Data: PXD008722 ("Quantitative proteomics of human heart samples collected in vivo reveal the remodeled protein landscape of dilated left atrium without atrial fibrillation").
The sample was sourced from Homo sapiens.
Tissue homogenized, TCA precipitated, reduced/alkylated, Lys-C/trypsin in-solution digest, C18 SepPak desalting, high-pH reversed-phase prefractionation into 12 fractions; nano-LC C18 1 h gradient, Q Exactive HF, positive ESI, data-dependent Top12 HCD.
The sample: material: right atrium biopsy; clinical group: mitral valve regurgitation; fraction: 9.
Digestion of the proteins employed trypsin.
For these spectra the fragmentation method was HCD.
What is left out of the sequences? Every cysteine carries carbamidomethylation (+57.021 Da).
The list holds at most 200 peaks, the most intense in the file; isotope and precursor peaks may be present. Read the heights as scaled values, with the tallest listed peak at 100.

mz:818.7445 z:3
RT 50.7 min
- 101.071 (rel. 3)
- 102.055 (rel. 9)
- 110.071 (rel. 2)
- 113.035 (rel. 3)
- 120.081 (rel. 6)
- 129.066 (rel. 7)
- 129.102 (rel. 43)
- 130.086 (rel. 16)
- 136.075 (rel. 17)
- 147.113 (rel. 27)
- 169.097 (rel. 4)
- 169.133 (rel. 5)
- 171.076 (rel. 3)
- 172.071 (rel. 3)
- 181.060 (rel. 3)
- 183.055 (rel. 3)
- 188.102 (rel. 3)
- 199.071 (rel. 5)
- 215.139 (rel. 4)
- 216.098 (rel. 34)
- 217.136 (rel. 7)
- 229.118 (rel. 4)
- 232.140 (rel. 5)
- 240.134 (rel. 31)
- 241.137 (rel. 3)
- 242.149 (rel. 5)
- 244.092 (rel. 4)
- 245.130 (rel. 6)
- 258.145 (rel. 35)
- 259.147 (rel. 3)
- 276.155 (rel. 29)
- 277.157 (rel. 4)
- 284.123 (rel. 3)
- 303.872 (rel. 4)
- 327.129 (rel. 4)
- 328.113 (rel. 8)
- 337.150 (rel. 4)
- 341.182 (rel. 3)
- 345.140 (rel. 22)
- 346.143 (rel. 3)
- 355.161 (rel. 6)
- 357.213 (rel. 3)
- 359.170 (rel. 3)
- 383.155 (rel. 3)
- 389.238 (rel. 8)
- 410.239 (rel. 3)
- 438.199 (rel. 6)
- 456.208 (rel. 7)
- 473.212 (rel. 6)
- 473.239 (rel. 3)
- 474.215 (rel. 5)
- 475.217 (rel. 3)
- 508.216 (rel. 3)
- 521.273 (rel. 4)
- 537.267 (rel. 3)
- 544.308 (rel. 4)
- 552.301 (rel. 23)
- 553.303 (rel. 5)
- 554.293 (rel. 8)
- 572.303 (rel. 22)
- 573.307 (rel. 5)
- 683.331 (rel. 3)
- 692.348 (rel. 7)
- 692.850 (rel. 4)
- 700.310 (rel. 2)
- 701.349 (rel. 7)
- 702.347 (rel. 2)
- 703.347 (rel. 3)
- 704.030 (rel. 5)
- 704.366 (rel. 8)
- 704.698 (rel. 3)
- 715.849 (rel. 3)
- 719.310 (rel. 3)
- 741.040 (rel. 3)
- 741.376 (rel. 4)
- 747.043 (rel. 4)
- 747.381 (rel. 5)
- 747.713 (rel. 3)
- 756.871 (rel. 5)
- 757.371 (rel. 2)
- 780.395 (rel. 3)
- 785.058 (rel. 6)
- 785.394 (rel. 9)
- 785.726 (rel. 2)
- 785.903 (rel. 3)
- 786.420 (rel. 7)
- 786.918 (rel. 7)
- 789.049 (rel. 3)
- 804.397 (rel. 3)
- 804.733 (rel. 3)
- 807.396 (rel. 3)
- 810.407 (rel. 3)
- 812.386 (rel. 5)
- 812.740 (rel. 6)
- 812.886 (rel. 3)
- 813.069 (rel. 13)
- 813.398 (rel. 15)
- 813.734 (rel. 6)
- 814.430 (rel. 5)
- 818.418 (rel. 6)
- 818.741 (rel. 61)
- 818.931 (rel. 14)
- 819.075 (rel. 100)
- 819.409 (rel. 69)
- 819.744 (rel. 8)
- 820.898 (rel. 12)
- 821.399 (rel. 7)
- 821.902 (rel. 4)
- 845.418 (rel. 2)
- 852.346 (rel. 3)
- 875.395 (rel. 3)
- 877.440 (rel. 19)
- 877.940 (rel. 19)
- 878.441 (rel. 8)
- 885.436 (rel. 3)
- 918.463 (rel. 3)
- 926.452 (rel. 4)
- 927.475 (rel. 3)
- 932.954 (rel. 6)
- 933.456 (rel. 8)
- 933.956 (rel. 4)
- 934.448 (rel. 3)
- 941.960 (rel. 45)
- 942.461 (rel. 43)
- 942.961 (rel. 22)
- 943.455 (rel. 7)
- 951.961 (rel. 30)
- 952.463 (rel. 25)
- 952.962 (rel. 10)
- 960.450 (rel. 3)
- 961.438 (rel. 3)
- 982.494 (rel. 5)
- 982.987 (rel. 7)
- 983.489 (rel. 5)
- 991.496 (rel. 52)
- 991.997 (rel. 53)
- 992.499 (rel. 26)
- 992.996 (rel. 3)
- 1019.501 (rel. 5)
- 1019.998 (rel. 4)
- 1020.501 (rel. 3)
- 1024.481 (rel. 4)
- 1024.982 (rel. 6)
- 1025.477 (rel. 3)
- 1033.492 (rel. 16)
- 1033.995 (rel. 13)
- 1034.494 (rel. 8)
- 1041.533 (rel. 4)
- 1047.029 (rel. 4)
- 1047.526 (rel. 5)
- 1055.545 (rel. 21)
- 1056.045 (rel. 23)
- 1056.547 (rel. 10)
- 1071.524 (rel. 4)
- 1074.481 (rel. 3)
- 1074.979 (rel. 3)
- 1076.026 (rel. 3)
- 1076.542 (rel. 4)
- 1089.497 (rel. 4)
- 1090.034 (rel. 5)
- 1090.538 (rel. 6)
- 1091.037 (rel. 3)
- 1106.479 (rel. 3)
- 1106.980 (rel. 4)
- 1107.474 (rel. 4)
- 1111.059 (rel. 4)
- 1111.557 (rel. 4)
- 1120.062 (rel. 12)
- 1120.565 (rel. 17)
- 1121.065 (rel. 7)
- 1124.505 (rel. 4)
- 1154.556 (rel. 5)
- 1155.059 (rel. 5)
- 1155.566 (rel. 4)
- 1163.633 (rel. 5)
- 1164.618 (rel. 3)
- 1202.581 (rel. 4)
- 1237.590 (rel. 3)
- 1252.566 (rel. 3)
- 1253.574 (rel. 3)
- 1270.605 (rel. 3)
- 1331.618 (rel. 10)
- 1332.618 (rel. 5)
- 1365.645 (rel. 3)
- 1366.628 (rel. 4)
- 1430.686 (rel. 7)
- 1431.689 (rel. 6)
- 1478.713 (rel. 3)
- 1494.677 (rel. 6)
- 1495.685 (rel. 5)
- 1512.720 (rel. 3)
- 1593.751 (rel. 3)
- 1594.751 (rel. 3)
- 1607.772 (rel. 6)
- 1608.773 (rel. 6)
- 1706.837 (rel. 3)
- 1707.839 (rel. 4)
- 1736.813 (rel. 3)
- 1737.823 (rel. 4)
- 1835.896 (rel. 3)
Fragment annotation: 147.11 -> y1 +K, 276.16 -> y2 +E, 389.24 -> y3 +I, 552.30 -> y4 +Y, 885.44 -> y7 +FAN[+0.9840], 1041.53 -> y8 +R, 521.27 -> y8++, 1270.61 -> y10 +ND, 692.35 -> y11++ +L, 1512.72 -> y12 +E, 756.87 -> y12++, 820.90 -> y13++ +Q, 877.44 -> y14++ +L, 941.96 -> y15++ +E, 991.50 -> y16++ +V, 1055.55 -> y17++ +K, 704.03 -> y17+++, 1120.06 -> y18++ +E, 747.04 -> y18+++, 785.06 -> y19+++ +N, 216.10 -> b2 +TN, 345.14 -> b3 +E, 473.24 -> b4 +K, 572.30 -> b5 +V, 701.35 -> b6 +E, 814.43 -> b7 +L, 1071.52 -> b9 +QE, 785.39 -> b13++, 951.96 -> b16++ +FAN[+0.9840], 1033.49 -> b17++ +Y, 1090.03 -> b18++ +I, 1154.56 -> b19++ +E, 129.10 -> y1-H2O, 130.09 -> y1-NH3, 258.15 -> y2-H2O, 812.39 -> y13-NH3++, 932.95 -> y15-H2O++, 933.46 -> y15-NH3++, 982.49 -> y16-H2O++, 982.99 -> y16-NH3++, 1047.03 -> y17-NH3++, 1111.06 -> y18-H2O++, 199.07 -> b2-NH3, 327.13 -> b3-H2O, 328.11 -> b3-NH3, 456.21 -> b4-NH3, 554.29 -> b5-H2O, 683.33 -> b6-H2O, 1024.48 -> b17-H2O++, 1024.98 -> b17-NH3++, 188.10 -> a2, 544.31 -> a5, 812.74 -> prec-H2O+++, 813.07 -> prec-NH3+++, 818.74 -> prec+++, 229.12 -> internal VE, 242.15 -> internal LQ, 244.09 -> internal NE, 357.21 -> internal EKV, 101.07 -> Q immonium, 102.06 -> E immonium, 120.08 -> F immonium, 136.08 -> Y immonium, 259.15 -> y2-H2O isotope, 277.16 -> y2 isotope, 346.14 -> b3 isotope, 553.30 -> y4 isotope, 573.31 -> b5 isotope, 692.85 -> y11++ isotope, 702.35 -> b6 isotope, 704.37 -> y17+++ isotope, 704.70 -> y17+++ 2nd isotope, 747.38 -> y18+++ isotope, 747.71 -> y18+++ 2nd isotope, 757.37 -> y12++ isotope, 812.89 -> y13-NH3++ isotope, 813.40 -> prec-NH3+++ isotope, 813.73 -> prec-NH3+++ 2nd isotope, 819.08 -> prec+++ isotope, 819.41 -> prec+++ 2nd isotope, 819.74 -> prec+++ 3rd isotope, 821.40 -> y13++ isotope, 821.90 -> y13++ 2nd isotope, 877.94 -> y14++ isotope, 878.44 -> y14++ 2nd isotope, 933.96 -> y15-NH3++ isotope, 942.46 -> y15++ isotope, 942.96 -> y15++ 2nd isotope, 943.46 -> y15++ 3rd isotope, 952.46 -> b16++ isotope, 952.96 -> b16++ 2nd isotope, 983.49 -> y16-NH3++ isotope, 992.00 -> y16++ isotope, 992.50 -> y16++ 2nd isotope, 993.00 -> y16++ 3rd isotope, 1025.48 -> b17-NH3++ isotope, 1034.00 -> b17++ isotope, 1034.49 -> b17++ 2nd isotope, 1047.53 -> y17-NH3++ isotope, 1056.05 -> y17++ isotope, 1056.55 -> y17++ 2nd isotope, 1090.54 -> b18++ isotope, 1091.04 -> b18++ 2nd isotope, 1111.56 -> y18-H2O++ isotope, 1120.57 -> y18++ isotope, 1121.07 -> y18++ 2nd isotope, 1155.06 -> b19++ isotope, 1155.57 -> b19++ 2nd isotope
Peptide call: TNEKVELQELNDRFAN[+0.9840]YIEK [very high]
Modifications: deamidation on N16; Chemical formula: C107H168N28O38; Intensity explained: 78%; Backbone bonds with an ion: 16 of 19; Source protein: Desmin (DES, P17661); Residues: 106-125; Precursor neutral mass: 2453.212 Da